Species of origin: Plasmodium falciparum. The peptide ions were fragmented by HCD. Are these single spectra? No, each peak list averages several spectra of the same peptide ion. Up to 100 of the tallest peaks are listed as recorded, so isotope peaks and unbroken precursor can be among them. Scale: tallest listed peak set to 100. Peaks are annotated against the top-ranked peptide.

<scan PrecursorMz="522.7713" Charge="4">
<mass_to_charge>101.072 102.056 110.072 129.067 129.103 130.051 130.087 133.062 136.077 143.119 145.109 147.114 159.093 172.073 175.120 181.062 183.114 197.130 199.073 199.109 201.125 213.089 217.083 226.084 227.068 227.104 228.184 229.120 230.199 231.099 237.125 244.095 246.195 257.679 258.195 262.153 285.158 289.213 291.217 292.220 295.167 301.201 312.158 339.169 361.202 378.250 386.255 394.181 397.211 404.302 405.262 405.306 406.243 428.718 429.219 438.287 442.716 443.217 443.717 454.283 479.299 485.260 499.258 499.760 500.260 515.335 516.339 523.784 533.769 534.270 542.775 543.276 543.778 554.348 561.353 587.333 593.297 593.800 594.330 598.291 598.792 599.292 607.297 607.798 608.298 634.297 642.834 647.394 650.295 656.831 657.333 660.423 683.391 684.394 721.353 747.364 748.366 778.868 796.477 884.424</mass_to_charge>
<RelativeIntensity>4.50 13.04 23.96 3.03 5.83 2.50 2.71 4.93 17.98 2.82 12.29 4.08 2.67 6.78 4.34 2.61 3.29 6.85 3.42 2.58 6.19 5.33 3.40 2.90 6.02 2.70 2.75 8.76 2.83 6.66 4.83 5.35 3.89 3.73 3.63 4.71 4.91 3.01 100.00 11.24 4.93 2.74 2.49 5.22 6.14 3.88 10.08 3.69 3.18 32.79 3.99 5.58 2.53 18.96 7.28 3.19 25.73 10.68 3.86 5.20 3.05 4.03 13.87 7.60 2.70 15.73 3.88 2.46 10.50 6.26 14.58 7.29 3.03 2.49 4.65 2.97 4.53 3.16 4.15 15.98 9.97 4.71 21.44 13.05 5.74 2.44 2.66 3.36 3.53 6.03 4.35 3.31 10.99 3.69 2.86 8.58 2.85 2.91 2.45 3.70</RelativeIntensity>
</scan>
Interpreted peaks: 291.22 -> y1 +K[+144.1021], 404.30 -> y2 +I, 647.39 -> y4 +DQ, 258.20 -> b1 +[+144.1021]-I, 386.26 -> b2 +Q, 587.33 -> b4 +SN, 747.36 -> b5 +C[+57.0215], 884.42 -> b6 +H, 442.72 -> b6^2, 499.26 -> b7^2 +L, 542.78 -> b8^2 +S, 607.30 -> b9^2 +E, 656.83 -> b10^2 +V, 721.35 -> b11^2 +E, 778.87 -> b12^2 +D, 515.34 -> y3-NH3, 533.77 -> b8-H2O^2, 598.29 -> b9-H2O^2, 230.20 -> a1, 183.11 -> internal-LS-H2O, 199.07 -> internal-SE-H2O, 201.13 -> internal-LS, 217.08 -> internal-SE, 229.12 -> internal-EV, 244.10 -> internal-DQ, 101.07 -> imm. Q, 102.06 -> imm. E, 110.07 -> imm. H, 145.11 -> intact tag, 292.22 -> y1 iso1, 405.31 -> y2 iso1, 443.22 -> b6^2 iso1, 443.72 -> b6^2 iso2, 499.76 -> b7^2 iso1, 500.26 -> b7^2 iso2, 516.34 -> y3-NH3 iso1, 534.27 -> b8-H2O^2 iso1, 543.28 -> b8^2 iso1, 543.78 -> b8^2 iso2, 598.79 -> b9-H2O^2 iso1, 599.29 -> b9-H2O^2 iso2, 607.80 -> b9^2 iso1, 608.30 -> b9^2 iso2, 657.33 -> b10^2 iso1, 748.37 -> b5 iso1
ID: [+144.1021]-IQSNC[+57.0215]HLSEVEDQIK[+144.1021] (0.99)
Molecular formula: C82[13C]6H146N24[15N]2O30S | Calculated mass: 2087.0561 Da | Bonds covered: 13 of 14